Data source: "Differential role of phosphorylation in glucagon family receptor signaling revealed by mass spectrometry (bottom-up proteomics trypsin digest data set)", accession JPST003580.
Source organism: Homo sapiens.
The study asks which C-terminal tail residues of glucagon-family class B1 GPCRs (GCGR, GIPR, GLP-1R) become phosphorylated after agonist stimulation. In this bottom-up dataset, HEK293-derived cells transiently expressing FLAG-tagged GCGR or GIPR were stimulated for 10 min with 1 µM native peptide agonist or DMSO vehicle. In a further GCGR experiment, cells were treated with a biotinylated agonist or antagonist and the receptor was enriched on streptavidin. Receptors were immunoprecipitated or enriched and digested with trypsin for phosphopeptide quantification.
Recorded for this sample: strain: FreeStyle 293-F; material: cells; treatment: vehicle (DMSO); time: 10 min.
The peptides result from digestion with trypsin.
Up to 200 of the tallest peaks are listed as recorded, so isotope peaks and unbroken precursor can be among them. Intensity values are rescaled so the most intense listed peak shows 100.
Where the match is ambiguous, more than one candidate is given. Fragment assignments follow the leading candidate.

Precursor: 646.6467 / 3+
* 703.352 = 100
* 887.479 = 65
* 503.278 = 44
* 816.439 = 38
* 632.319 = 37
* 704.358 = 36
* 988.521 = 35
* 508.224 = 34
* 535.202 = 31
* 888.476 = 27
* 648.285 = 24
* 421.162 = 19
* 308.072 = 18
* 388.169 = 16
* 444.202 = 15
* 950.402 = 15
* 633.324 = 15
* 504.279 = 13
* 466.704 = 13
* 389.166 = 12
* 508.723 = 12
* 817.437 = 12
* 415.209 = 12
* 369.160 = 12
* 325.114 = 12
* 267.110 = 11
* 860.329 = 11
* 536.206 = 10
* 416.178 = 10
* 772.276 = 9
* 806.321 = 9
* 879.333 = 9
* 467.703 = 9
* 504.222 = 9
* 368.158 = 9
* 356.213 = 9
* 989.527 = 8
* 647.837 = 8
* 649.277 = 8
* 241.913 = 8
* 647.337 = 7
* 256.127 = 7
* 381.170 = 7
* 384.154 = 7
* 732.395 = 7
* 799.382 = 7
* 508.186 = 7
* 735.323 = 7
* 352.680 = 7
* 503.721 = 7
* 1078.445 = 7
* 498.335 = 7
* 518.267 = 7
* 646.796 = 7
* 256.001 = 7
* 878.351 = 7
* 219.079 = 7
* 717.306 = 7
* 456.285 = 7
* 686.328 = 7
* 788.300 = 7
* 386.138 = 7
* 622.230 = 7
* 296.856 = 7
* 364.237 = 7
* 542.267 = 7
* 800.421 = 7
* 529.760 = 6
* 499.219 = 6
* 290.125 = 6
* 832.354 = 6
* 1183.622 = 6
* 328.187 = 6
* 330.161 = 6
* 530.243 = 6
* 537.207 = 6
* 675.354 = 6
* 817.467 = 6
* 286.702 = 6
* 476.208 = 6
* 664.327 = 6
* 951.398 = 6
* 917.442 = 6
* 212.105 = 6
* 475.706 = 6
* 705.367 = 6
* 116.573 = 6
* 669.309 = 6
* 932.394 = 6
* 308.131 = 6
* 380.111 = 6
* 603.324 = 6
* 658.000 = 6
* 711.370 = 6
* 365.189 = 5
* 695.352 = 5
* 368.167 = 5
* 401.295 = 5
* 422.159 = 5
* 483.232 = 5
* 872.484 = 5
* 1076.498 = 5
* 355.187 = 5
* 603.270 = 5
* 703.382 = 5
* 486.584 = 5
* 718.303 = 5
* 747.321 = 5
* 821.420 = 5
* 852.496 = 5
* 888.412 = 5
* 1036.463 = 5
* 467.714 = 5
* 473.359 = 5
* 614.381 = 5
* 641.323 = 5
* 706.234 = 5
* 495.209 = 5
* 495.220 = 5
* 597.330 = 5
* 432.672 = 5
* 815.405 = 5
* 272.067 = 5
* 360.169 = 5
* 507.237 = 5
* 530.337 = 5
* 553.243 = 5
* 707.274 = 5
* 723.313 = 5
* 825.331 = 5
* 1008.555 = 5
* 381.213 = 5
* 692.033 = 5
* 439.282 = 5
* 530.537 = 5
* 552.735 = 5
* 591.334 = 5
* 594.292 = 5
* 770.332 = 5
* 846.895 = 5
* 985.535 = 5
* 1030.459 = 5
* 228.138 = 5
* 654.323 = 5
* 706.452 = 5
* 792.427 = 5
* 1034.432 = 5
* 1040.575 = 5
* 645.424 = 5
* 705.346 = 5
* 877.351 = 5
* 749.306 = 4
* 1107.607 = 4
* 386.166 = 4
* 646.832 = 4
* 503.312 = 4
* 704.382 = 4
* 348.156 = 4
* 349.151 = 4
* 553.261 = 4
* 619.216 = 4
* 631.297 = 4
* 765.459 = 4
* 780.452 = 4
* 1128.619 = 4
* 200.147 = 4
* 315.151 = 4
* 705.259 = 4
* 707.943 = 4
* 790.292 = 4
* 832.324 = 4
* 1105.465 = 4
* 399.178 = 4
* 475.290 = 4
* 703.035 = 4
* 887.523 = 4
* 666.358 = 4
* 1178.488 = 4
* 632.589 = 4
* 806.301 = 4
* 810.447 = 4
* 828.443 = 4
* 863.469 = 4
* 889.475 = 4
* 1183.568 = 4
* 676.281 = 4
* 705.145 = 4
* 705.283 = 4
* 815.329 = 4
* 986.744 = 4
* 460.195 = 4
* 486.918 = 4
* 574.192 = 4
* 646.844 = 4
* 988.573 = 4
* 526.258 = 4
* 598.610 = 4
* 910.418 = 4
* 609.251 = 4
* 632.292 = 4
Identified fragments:
  503.278 y4
  632.319 y5
  703.352 y6
  816.439 y7
  887.479 y8
  988.521 y9
  228.138 b2
  388.169 b3
  535.202 b4
  648.285 b5
  735.323 b6
  950.402 b8
  415.209 y3-NH3
  686.328 y6-NH3
  846.895 y15-H2O(2+)
  717.306 b6-H2O
  832.324 b7-NH3
  932.394 b8-H2O
  1034.432 b9-NH3
  1105.465 b10-NH3
  360.169 a3
  308.072 int(C[+57.0215]M[+15.9949])
  421.162 int(C[+57.0215]M[+15.9949]L)
  536.206 b4 iso1
  537.207 b4 iso2
  633.324 y5 iso1
  704.358 y6 iso1
  718.303 b6-H2O iso1
  817.437 y7 iso1
  888.476 y8 iso1
  889.475 y8 iso2
  951.398 b8 iso1
  989.527 y9 iso1
Best hit: [+57.0215]-AVC[+57.0215]M[+15.9949]LSNTTAIAEAWAR (70%); else another sequence or form (30%)